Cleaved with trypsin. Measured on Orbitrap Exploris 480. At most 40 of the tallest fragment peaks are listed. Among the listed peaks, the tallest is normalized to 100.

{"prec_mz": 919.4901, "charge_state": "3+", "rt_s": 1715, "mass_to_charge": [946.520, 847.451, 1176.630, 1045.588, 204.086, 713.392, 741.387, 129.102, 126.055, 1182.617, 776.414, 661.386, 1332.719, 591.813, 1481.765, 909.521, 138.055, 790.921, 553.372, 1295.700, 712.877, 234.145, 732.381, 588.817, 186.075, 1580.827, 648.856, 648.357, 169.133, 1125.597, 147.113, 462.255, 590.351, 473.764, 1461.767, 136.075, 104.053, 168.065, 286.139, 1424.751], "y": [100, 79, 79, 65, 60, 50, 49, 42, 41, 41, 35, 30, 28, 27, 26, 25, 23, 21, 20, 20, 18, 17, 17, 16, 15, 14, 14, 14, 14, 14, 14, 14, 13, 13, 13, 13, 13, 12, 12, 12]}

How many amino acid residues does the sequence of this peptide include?
The peptide has 26 residues.

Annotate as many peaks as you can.
147.113 -> y1 +K; 234.145 -> y2 +S; 462.255 -> y4 +DI; 590.351 -> y5 +K; 661.386 -> y6 +A; 776.414 -> y7 +D; 847.451 -> y8 +A; 946.520 -> y9 +V; 473.764 -> y9^2; 1045.588 -> y10 +V; 1176.630 -> y11 +M; 588.817 -> y11^2; 1332.719 -> y13 +GV; 1461.767 -> y14 +E; 553.372 -> b5; 909.521 -> b8 +C[+57.0215]PV; 1125.597 -> b10 +TD; 1182.617 -> b11 +G; 591.813 -> b11^2; 1295.700 -> b12 +L; 648.357 -> b12^2; 1424.751 -> b13 +E; 712.877 -> b13^2; 1481.765 -> b14 +G; 741.387 -> b14^2; 1580.827 -> b15 +V; 790.921 -> b15^2; 129.102 -> y1-H2O; 732.381 -> b14-H2O^2; 286.139 -> internal DGL; 104.053 -> imm. M; 648.856 -> b12^2 M+1

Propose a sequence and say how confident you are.
1. KPLTIC[+57.0215]PVTDGLEGVMVVADAKDISK - almost certain

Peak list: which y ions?
y1, y2, y4, y5, y6, y7, y8, y9, y10, y11, y13 and y14.